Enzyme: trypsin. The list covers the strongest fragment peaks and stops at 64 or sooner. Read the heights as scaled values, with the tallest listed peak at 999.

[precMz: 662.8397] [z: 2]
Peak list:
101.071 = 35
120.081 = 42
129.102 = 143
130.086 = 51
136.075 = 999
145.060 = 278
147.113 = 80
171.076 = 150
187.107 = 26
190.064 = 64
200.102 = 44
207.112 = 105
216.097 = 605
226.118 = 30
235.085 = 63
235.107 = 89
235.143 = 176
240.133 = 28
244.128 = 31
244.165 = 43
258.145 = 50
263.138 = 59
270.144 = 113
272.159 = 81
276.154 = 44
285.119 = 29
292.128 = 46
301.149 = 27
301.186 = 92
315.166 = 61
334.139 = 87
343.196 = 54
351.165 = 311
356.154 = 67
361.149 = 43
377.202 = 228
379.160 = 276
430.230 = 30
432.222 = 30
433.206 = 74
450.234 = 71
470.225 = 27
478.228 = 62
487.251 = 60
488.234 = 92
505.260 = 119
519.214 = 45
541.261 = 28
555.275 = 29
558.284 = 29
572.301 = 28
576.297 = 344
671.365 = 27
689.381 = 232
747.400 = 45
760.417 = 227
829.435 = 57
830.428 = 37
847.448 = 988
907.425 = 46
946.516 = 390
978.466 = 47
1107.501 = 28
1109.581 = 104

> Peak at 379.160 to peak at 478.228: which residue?
The gap equals 99.068 and corresponds to valine (V), which has a residue mass of 99.068.

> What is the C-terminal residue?
K, that is, lysine.

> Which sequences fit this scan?
SGAYVSAIAQTEK
P(correct): 99%

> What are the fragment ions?
immonium Q at 101.071, y1-H2O at 129.102, y1-NH3 at 130.086, immonium Y at 136.075, b2 at 145.060, y1 at 147.113, internal VS at 187.107, internal AQ at 200.102, internal AY-CO at 207.112, b3 at 216.097, internal AY at 235.107, internal YV-CO at 235.143, y2-H2O at 258.145, internal YV at 263.138, internal SAI at 272.159, y2 at 276.154, internal GAY at 292.128, internal AQT at 301.149, internal SAIA at 343.196, a4 at 351.165, b4-H2O at 361.149, y3 at 377.202, b4 at 379.160, a5 at 450.234, b5 at 478.228, y4-H2O at 487.251, y4-NH3 at 488.234, y4 at 505.260, y5-H2O at 558.284, y5 at 576.297, y6-H2O at 671.365, y6 at 689.381, y7 at 760.417, y8-H2O at 829.435, y8-NH3 at 830.428, y8 at 847.448, y9 at 946.516, y10 at 1109.581

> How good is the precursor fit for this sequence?
Using the theoretical m/z of 662.8408, one obtains an error of -1.7 ppm.

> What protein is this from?
Genome polyprotein (A0A1S6Q9R3, Dengue virus), residues 1633 to 1645 (other genes whose proteins hold it: 139).

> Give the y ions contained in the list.
y1, y2, y3, y4, y5, y6, y7, y8, y9 and y10.